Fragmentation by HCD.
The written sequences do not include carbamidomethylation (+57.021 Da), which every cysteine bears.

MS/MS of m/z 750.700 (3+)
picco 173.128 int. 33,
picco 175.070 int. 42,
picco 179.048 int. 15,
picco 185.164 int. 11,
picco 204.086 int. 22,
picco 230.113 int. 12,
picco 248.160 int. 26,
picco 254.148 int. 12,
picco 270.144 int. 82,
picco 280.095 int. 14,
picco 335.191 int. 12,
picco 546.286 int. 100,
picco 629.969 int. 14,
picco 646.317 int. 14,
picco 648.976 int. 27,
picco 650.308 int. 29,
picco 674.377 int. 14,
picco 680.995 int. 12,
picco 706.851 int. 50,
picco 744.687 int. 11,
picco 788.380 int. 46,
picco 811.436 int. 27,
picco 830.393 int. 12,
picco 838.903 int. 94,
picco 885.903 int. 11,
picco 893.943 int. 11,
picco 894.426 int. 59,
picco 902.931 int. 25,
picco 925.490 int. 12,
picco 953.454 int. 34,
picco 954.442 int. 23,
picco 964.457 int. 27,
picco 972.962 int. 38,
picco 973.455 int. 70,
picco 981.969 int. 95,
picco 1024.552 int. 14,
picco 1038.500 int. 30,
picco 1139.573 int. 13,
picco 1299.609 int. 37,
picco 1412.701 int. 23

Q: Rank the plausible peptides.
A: SSLGTQTYICN(deam)VNHKPSNTK
Assignment confidence: 0.99

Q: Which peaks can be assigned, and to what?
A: 546.286 (y5); 981.969 (y17²⁺); 838.903 (y14²⁺); 270.144 (b3-H2O); 973.455 (y17-NH3²⁺); 894.426 (y15-NH3²⁺); 706.851 (y12²⁺); 788.380 (y13²⁺); 175.070 (b2); 972.962 (y17-H2O²⁺); 1299.609 (y11); 953.454 (y16²⁺); 1038.500 (y18²⁺); 650.308 (y11²⁺); 811.436 (y7); 248.160 (y2); 902.931 (y15²⁺); 1412.701 (y12); 1024.552 (y9); 674.377 (y6); 1139.573 (y10); 230.113 (internal TQ); 830.393 (y14-NH3²⁺); 925.490 (y8); 744.687 (parent-H2O³⁺)

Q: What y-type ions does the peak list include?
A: y2, y5, y6, y7, y8, y9, y10, y11, y12, y13, y14, y15, y16, y17 and y18.